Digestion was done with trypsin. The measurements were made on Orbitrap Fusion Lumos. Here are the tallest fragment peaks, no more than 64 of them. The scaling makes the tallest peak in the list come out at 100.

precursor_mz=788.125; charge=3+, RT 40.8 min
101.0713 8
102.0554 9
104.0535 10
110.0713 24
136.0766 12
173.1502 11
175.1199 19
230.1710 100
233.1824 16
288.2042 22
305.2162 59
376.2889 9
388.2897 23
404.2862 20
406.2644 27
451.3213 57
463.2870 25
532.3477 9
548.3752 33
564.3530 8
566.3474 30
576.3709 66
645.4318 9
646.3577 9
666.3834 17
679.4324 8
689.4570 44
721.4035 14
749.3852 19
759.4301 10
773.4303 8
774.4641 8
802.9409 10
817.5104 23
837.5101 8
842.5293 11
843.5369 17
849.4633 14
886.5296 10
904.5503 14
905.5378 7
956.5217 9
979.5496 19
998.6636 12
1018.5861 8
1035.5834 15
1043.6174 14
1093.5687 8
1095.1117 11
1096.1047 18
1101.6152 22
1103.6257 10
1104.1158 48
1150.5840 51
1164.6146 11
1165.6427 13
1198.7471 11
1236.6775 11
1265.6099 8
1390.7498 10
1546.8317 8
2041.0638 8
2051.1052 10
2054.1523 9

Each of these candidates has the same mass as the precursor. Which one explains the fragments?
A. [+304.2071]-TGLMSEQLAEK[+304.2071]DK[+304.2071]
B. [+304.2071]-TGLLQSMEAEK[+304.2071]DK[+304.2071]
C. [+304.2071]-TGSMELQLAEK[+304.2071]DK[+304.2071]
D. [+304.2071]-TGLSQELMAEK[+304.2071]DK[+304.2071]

It is B, [+304.2071]-TGLLQSMEAEK[+304.2071]DK[+304.2071]. b and y ions with a match: 10 for A, 15 for B, 9 for C and 10 for D.

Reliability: confident
Marked peaks: 101.0713 (Q immonium) | 102.0554 (E immonium) | 104.0535 (M immonium) | 305.2162 (cleaved tag) | 406.2644 (b1) | 451.3213 (y1) | 463.2870 (b2) | 548.3752 (a3) | 564.3530 (y4^2) | 566.3474 (y2) | 576.3709 (b3) | 689.4570 (b4) | 721.4035 (y7-NH3^2) | 773.4303 (y8^2) | 817.5104 (b5) | 886.5296 (b6-H2O) | 904.5503 (b6) | 956.5217 (b12^2) | 998.6636 (y3) | 1035.5834 (b7) | 1164.6146 (b8) | 1198.7471 (y5)
Probable second peptide in the scan: [+304.2071]-VFDK[+304.2071]DGNGYISAAELR (3+, m/z 788.44): 175.1199 (y1) | 288.2042 (y2) | 646.3577 (y6) | 666.3834 (b3) | 1093.5687 (y10) | 1150.5840 (y11)